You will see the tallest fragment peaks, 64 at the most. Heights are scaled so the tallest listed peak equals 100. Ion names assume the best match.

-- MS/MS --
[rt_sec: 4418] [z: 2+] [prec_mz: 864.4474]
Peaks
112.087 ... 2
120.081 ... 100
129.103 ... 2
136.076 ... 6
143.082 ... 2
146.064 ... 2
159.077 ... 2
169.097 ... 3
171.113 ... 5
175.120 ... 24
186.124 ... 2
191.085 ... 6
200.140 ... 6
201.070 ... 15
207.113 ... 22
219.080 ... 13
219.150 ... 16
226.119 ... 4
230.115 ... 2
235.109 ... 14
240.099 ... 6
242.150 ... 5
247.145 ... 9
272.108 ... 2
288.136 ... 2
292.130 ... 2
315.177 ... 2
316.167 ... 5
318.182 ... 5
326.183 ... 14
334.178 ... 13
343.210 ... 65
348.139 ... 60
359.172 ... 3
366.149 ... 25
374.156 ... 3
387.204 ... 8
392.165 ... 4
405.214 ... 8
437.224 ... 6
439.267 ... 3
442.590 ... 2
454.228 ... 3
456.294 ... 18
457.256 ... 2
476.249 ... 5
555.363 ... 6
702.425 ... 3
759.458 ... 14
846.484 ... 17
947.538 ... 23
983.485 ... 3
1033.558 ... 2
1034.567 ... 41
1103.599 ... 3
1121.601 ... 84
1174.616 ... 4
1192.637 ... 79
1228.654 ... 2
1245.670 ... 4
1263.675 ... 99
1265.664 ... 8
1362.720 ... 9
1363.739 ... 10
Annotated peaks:
y1 +R 175.120
y3 +PA 343.210
y4 +I 456.294
y5 +V 555.363
y6 +F 702.425
y7 +G 759.458
y8 +S 846.484
y9 +T 947.538
y10 +S 1034.567
y11 +S 1121.601
y12 +A 1192.637
y13 +A 1263.675
b2 +MS 219.080
b3 +F 366.149
y3-NH3 326.183
y4-NH3 439.267
y11-H2O 1103.599
y12-H2O 1174.616
y13-H2O 1245.670
b2-H2O 201.070
b3-H2O 348.139
a2 191.085
int. AA 143.082
int. AS 159.077
int. PA 169.097
int. VA 171.113
int. SF-CO 207.113
int. FV-CO 219.150
int. AAS 230.115
int. SF 235.109
int. VAA 242.150
int. FV 247.145
int. SGF 292.130
int. SFV-H2O 316.167
int. FVA 318.182
int. SFV 334.178
int. SFVA 405.214
immonium R-NH3 112.087
immonium F 120.081
Peptide call: MSFVAASSTSGFVIPAR, confident, 99%
Modifications: none | Chemical formula: C77H122N20O23S | Monoisotopic mass: 1726.8712 Da | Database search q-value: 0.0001 | Protein match: Phosphate/phosphite/phosphonate ABC transporter, periplasmic binding protein (HMPREF9195_00024, A0AA87TFY4) | Precursor neutral mass: 1726.880 Da | Order not fixed by the main ion series: M1-S2, P15-A16

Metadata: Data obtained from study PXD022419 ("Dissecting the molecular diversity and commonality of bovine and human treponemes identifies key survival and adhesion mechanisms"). Experimental condition: organism: Treponema sp. T19; material: cell pellet. The proteins had been digested by trypsin. Data acquired on Q Exactive.